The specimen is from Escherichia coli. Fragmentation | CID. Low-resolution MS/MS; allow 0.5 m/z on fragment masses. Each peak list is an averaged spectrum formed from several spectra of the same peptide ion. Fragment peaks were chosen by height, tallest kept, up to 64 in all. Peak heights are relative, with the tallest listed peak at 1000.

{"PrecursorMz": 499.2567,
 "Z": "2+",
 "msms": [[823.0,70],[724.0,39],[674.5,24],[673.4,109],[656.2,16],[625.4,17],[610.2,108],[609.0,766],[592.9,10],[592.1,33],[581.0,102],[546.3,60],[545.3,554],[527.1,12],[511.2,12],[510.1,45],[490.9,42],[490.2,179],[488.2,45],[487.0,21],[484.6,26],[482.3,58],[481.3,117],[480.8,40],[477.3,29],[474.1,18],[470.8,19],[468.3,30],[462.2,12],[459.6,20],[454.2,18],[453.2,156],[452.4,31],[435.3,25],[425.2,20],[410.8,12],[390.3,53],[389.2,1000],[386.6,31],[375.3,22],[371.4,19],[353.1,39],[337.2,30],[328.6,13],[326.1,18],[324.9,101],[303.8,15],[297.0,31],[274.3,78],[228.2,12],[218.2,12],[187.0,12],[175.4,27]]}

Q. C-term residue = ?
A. Arginine [R].

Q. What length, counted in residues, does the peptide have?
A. Length: 9 residues.

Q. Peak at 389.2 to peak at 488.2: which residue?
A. The residue mass of valine (V) is 99.1, which matches the gap of 99.0.

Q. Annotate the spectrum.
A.
274.3,y2
389.2,y3
488.2,y4
545.3,y5
673.4,y6
337.2,y6^2+
386.6,y7^2+
324.9,b3
453.2,b4
510.1,b5
609.0,b6
592.1,b6-17
297.0,a3
490.2,p-18^2+
390.3,y3 isotope
454.2,b4 isotope
511.2,b5 isotope
546.3,y5 isotope
592.9,b6-17 isotope
674.5,y6 isotope

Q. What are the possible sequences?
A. Q(-17.03)NVQGVDVR
Match confidence: very high, 99%

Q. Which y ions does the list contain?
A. y2, y3, y4, y5, y6 and y7.

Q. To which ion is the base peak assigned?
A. m/z: 389.2 | Ion: y3 | Description: the last 3 residues (DVR), charge 1+